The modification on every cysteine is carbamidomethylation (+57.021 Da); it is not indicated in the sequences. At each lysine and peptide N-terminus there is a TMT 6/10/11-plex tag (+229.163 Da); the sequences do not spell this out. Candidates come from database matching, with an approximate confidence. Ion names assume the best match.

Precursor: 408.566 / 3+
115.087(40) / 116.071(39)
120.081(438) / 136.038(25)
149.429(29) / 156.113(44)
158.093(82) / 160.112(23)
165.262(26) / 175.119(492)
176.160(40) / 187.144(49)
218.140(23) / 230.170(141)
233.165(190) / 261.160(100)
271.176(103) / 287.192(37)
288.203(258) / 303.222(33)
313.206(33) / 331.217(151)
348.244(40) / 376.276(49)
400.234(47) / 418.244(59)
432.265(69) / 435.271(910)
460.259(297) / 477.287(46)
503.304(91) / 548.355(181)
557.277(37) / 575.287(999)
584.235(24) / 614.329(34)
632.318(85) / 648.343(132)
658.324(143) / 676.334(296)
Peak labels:
| m/z | ion |
|---|---|
| 175.119 | y1 |
| 288.203 | y2 |
| 435.271 | y3 |
| 218.140 | y3++ |
| 548.355 | y4 |
| 331.217 | b1 |
| 460.259 | b2 |
| 575.287 | b3 |
| 676.334 | b4 |
| 158.093 | y1-NH3 |
| 271.176 | y2-NH3 |
| 418.244 | y3-NH3 |
| 557.277 | b3-H2O |
| 658.324 | b4-H2O |
| 303.222 | a1 |
| 432.265 | a2 |
| 648.343 | a4 |
| 233.165 | int. IF-CO |
| 261.160 | int. IF |
| 120.081 | imm F |
| 230.170 | tag ion |
Assignment: TEDTIFLR
Probability correct: 99%
Mods: only the fixed ones
Explained intensity: 87%
Observed mass: 1222.676 Da
Order taken from the database: none

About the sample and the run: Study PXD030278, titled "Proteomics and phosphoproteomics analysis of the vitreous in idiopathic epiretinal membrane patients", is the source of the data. The material is from Homo sapiens. Vitreous lysed with protease and phosphatase inhibitors, acetone-precipitated, trypsin-digested, TMT-labelled, high-pH RP fractionated into 9 fractions, IMAC phosphopeptide enrichment; nanoLC-MS/MS on Orbitrap Exploris 480 with FAIMS, DDA HCD. The protein sample was treated with trypsin for digestion. Precursors were fragmented using HCD; instrument: Orbitrap Exploris 480.